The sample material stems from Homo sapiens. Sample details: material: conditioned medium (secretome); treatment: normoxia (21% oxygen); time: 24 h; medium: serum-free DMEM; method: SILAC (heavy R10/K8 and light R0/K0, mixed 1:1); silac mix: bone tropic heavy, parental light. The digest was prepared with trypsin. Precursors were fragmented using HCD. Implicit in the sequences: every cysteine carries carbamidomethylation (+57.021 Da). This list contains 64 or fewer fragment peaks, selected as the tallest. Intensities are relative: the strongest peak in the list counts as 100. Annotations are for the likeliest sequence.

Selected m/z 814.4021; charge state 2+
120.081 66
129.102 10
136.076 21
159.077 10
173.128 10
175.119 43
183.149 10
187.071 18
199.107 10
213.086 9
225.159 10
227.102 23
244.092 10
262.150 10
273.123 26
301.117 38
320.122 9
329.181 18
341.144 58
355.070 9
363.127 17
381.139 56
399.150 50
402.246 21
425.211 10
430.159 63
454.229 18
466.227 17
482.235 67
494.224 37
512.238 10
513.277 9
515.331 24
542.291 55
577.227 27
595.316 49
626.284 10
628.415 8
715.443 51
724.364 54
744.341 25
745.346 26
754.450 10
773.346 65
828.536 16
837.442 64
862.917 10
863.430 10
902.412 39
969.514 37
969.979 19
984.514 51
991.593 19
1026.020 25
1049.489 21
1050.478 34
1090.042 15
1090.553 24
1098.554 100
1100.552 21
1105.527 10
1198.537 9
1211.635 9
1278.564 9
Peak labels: [(120.08, "imm. F"), (136.08, "imm. Y"), (159.08, "a2+"), (175.12, "y1+"), (187.07, "b2+"), (262.15, "y2+"), (329.18, "TLN internal"), (399.15, "b4-H2O+"), (425.21, "y3+"), (482.24, "y4+"), (512.24, "b5-H2O+"), (595.32, "y5+"), (626.28, "b6-H2O+"), (724.36, "y6+"), (773.35, "b7-H2O+"), (837.44, "y7+"), (984.51, "y8+"), (1098.55, "y9+"), (1211.64, "y10+")]
Proposed sequence: Q(deam)GETLNFLEIGYSR 98%
Molecular formula: C72H110N18O25; Calculated monoisotopic mass: 1626.7890 Da; Mass error: +0.4 ppm; Intensity explained: 42%; From protein: Extracellular matrix protein 1 (ECM1, Q16610); Protein's organism: Homo sapiens; Precursor neutral mass: 1626.790 Da